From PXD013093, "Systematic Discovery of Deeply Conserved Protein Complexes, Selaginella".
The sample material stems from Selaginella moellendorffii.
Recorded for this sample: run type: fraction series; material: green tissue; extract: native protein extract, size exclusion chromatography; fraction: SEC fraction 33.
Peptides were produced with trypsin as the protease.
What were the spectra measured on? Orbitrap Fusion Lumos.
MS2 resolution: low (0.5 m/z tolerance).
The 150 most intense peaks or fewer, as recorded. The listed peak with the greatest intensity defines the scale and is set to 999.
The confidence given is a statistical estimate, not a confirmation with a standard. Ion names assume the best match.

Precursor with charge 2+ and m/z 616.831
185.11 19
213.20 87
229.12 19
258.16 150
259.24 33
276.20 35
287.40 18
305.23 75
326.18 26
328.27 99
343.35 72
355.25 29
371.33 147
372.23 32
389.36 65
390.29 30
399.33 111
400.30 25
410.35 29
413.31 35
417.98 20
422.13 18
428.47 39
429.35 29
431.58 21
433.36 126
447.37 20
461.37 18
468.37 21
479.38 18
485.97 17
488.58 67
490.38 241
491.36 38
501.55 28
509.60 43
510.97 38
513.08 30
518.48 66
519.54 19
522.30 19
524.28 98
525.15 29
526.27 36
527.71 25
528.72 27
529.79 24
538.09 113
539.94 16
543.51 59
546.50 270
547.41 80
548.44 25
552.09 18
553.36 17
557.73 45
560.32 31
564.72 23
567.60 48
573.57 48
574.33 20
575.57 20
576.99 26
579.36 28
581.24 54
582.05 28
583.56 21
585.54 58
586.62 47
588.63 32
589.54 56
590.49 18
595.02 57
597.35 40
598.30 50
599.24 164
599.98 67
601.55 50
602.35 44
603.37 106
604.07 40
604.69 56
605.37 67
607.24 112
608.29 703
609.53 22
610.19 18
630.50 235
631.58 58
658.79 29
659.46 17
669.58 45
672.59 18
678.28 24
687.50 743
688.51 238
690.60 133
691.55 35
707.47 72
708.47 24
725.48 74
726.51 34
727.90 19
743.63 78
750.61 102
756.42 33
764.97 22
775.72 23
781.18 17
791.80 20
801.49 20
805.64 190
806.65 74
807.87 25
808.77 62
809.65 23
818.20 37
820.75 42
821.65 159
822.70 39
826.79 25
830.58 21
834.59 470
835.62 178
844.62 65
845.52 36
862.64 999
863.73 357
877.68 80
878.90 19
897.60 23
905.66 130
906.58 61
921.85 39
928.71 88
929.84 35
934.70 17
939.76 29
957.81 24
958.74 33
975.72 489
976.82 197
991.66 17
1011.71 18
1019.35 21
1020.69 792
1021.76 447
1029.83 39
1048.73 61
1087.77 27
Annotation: 305.23: y3; 630.50: y6; 687.50: y7; 834.59: y8; 905.66: y9; 1020.69: y10; 213.20: b2; 328.27: b3; 399.33: b4; 546.50: b5; 603.37: b6; 928.71: b9; 585.54: b6-H2O; 371.33: a4; 608.29: p-H2O++; 400.30: b4 13C; 547.41: b5 13C; 631.58: y6 13C; 688.51: y7 13C; 835.62: y8 13C; 906.58: y9 13C; 929.84: b9 13C; 1021.76: y10 13C
Interpretation: VIDAFGPEVTGK - 99%
PTMs: none
Cleavages seen: 6 of 11
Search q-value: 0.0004
Organism: Selaginella moellendorffii
Precursor neutral mass: 1231.647 Da
Residues the ladder does not order: V1-I2, P7-V9, T10-K12